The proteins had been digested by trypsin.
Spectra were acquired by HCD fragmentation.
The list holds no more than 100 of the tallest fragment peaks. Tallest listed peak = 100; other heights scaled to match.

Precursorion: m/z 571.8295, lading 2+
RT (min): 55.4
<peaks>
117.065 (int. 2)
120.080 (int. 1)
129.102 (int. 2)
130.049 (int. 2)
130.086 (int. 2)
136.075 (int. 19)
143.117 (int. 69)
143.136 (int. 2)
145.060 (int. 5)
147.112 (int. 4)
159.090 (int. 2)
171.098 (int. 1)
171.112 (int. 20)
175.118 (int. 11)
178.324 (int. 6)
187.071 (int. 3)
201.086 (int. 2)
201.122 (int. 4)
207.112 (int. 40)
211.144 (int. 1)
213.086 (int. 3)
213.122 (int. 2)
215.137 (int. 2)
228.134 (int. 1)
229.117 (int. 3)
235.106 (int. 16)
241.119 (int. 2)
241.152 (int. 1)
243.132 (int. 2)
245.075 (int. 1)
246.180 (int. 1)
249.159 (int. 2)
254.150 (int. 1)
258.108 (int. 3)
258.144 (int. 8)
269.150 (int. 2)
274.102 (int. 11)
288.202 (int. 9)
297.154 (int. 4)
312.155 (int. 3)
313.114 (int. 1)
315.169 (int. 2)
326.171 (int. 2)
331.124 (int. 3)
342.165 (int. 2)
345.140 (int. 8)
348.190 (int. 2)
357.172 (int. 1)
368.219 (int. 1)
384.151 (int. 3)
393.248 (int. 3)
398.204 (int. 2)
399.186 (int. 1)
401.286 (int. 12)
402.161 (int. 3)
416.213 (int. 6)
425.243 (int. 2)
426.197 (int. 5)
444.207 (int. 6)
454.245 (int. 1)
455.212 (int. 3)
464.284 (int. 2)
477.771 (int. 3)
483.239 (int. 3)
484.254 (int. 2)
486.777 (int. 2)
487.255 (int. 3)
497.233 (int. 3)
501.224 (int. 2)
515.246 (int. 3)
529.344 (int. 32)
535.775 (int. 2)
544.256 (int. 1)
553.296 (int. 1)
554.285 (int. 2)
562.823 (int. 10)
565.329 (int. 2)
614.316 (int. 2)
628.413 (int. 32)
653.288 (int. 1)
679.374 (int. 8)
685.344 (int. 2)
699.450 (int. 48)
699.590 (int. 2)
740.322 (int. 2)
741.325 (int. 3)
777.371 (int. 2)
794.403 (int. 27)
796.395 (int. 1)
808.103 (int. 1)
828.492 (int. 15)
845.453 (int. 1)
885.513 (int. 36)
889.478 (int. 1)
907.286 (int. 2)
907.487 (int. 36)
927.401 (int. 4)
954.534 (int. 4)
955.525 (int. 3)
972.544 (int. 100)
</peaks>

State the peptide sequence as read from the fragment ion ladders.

Given a precursor m/z of 571.8295 and a charge of 2+, the neutral mass equals 1141.644 Da.

y ions, from the C-terminus, starting at water plus a proton (19.018):
y1 175.118: +156.100 = R
y2 288.202: +113.084 = L/I
y3 401.286: +113.084 = L/I
y4 529.344: +128.058 = Q
y5 628.413: +99.069 = V
y6 699.450: +71.037 = A
y7 828.492: +129.042 = E
y8 885.513: +57.021 = G
y9 972.544: +87.031 = S
Going from the last y ion to the whole peptide (MH+): 170.11 = possibly A + V, or G + L/I

b-ion series, N-terminus onward, starting at 1.007 (a proton):
b2 171.112: +170.105 = possibly A + V, or G + L/I
b3 258.144: +87.032 = S
b4 315.169: +57.025 = G
b5 444.207: +129.038 = E
b6 515.246: +71.039 = A
b7 614.316: +99.070 = V

What the steps support is <gap 170.105>SGEAVQLLR; they leave the rest open. Leu and Ile weigh the same, so both are written L.

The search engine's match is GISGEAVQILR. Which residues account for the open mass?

170.105 Da is GI, whose residues add up to 170.106.
The peptide's calculated mass is 1141.646 Da.

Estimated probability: 99%
Ions assigned: 972.544 (y9) | 143.117 (a2) | 699.450 (y6) | 885.513 (y8) | 628.413 (y5) | 529.344 (y4) | 171.112 (b2) | 828.492 (y7) | 401.286 (y3) | 274.102 (int. SGE) | 175.118 (y1) | 562.823 (prec-H2O++) | 288.202 (y2) | 258.144 (b3) | 345.140 (int. SGEA) | 444.207 (b5) | 416.213 (a5) | 426.197 (b5-H2O) | 145.060 (int. SG) | 954.534 (y9-H2O) | 297.154 (b4-H2O) | 201.122 (int. IS) | 258.108 (int. GEA) | 187.071 (int. GE) | 515.246 (b6) | 955.525 (y9-NH3) | 477.771 (y9-H2O++) | 497.233 (b6-H2O) | 201.086 (int. EA) | 486.777 (y9++) | 315.169 (b4) | 614.316 (b7) | 117.065 (int. SG-CO) | 228.134 (int. VQ)
Probable second peptide in the scan: AYLDNTAFVK (2+, m/z 571.30): 147.112 (y1) | 235.106 (b2) | 246.180 (y2) | 348.190 (b3) | 393.248 (y3) | 464.284 (y4) | 565.329 (y5) | 679.374 (y6) | 794.403 (y7) | 907.487 (y8)